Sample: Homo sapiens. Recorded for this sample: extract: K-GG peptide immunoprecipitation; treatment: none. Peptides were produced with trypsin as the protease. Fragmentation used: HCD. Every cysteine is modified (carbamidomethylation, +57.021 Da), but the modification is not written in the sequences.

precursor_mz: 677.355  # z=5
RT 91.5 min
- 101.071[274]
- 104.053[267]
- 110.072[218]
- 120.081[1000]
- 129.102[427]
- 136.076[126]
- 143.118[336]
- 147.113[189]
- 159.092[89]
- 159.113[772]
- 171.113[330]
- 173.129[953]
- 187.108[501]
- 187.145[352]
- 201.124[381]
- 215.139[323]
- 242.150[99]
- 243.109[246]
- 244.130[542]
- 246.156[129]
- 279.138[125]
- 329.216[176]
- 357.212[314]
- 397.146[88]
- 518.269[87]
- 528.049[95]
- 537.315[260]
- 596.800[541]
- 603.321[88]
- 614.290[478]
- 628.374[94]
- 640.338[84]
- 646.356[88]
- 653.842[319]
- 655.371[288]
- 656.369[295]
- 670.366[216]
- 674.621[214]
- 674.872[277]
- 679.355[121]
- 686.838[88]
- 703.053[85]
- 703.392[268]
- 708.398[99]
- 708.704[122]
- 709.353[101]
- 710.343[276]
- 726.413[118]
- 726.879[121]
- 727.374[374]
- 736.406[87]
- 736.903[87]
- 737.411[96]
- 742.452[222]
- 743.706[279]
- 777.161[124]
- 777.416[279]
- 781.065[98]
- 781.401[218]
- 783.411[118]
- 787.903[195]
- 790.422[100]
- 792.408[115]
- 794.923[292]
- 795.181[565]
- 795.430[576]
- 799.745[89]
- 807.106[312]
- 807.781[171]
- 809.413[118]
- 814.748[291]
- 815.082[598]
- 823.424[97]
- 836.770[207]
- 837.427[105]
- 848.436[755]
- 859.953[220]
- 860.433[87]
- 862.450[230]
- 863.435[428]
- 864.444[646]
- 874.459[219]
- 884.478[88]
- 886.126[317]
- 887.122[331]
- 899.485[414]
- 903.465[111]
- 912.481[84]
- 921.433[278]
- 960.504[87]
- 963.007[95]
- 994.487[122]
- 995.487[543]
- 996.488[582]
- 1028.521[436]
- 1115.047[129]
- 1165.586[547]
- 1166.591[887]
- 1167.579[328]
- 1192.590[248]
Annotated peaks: {"120.081": "imm F", "173.129": "a2", "1166.591": "b21-NH3++", "848.436": "y22+++", "815.082": "y21+++ 13C", "596.800": "y11++", "614.290": "b6", "129.102": "y1-H2O", "201.124": "b2", "727.374": "b7", "886.126": "y23+++", "814.748": "y21+++", "921.433": "y8", "710.343": "b7-NH3", "101.071": "imm Q", "537.315": "y5", "1192.590": "y11", "110.072": "imm H", "781.401": "y20+++ 13C", "147.113": "y1", "136.076": "imm Y", "726.879": "y13++", "783.411": "y14++", "709.353": "b7-H2O", "781.065": "y20+++", "823.424": "b8-NH3"}
ID: SLQNNGLLTTLSQHYFLFIGTLSCHPHGVK
Confidence: probable
Neutral mass: 3381.739 Da | Order taken from the database: S1-L2, Q3-G6, L11-F16, F18-I19, G20-L22, S23-H25, P26-V29